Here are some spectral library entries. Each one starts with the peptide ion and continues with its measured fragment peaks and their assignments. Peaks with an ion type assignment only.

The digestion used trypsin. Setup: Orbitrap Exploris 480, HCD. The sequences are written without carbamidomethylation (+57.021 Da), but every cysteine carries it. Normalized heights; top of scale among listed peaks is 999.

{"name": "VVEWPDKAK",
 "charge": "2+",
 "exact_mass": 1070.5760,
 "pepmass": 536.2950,
 "peak_mz": [102.055,129.102,130.086,147.113,159.091,171.149,199.144,229.118,328.187,341.182,346.244,428.221,486.761,558.324,726.392,744.403,855.435,873.445,972.516],
 "abundance": [88,603,121,184,146,999,545,77,195,142,100,143,121,677,125,448,173,728,139],
 "ion": ["imm(E)","y1-H2O","y1-NH3","y1","imm(W)","a2","b2","VE internal","b3","PDK internal","y3","y7-H2O²⁺","y8²⁺","y5","y6-H2O","y6","y7-H2O","y7","y8"]}
Reliability: 99%